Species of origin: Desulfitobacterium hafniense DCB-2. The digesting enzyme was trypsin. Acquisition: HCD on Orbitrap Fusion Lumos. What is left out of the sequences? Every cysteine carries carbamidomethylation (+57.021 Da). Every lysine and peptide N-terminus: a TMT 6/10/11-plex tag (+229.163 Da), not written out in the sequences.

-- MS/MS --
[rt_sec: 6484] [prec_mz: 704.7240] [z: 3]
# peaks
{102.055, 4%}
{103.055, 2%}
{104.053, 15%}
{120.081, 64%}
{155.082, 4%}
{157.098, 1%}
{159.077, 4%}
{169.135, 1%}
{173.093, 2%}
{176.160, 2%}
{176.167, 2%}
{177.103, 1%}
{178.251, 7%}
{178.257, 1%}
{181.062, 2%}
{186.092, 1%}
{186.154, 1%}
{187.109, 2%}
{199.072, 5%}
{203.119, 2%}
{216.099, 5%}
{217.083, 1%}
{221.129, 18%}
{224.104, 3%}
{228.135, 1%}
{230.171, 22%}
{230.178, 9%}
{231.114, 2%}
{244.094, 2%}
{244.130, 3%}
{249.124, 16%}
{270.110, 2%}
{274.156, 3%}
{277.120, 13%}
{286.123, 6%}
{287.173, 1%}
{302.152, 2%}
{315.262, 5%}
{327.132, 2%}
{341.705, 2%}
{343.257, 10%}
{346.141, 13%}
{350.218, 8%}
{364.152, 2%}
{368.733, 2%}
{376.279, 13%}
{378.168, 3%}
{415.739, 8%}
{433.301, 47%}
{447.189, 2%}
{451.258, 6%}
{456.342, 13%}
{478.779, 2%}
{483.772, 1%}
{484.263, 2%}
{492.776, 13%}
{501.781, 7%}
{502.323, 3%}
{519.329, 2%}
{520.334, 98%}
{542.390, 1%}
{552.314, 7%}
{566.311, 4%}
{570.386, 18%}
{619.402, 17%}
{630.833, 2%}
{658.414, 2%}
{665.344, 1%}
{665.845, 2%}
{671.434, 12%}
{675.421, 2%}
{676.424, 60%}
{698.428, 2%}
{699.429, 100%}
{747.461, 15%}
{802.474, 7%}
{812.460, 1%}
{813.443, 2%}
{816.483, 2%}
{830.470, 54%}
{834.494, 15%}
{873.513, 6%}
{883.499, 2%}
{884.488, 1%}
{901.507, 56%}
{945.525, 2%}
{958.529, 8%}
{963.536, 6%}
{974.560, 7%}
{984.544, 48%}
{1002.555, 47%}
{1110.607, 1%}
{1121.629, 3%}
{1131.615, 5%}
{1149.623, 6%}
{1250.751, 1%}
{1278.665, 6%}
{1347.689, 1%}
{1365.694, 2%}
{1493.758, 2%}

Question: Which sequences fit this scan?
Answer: ILNEMATFESAGVSGK
Match confidence: confident, 99%
Close rivals: none found

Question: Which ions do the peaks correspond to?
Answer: y1 376.279 | y2 433.301 | y3 520.334 | y4 619.402 | y5 676.424 | y6 747.461 | y7 834.494 | y8 963.536 | y9 1110.607 | b1 343.257 | b2 456.342 | b3 570.386 | b4 699.429 | b5 830.470 | b6 901.507 | b7 1002.555 | b8 1149.623 | b9 1278.665 | b10 1365.694 | b12 1493.758 | y3-H2O 502.323 | y5-H2O 658.414 | y7-H2O 816.483 | y8-H2O 945.525 | b5-H2O 812.460 | b5-NH3 813.443 | b6-H2O 883.499 | b6-NH3 884.488 | b7-H2O 984.544 | b8-H2O 1131.615 | b10-H2O 1347.689 | a1 315.262 | a3 542.390 | a4 671.434 | a5 802.474 | a6 873.513 | a7 974.560 | a8 1121.629 | internal AT-H2O 155.082 | internal GV 157.098 | internal SA 159.077 | internal AT 173.093 | internal VS 187.109 | internal ES-H2O 199.072 | internal SAG 216.099 | internal ES 217.083 | internal TF-CO 221.129 | internal LN 228.135 | internal TF-H2O 231.114 | internal NE 244.094 | internal GVS 244.130 | internal TF 249.124 | internal FE 277.120 | internal FES-H2O 346.141 | internal FES 364.152 | internal TFE 378.168 | imm E 102.055 | imm M 104.053 | imm F 120.081 | tag ion 230.171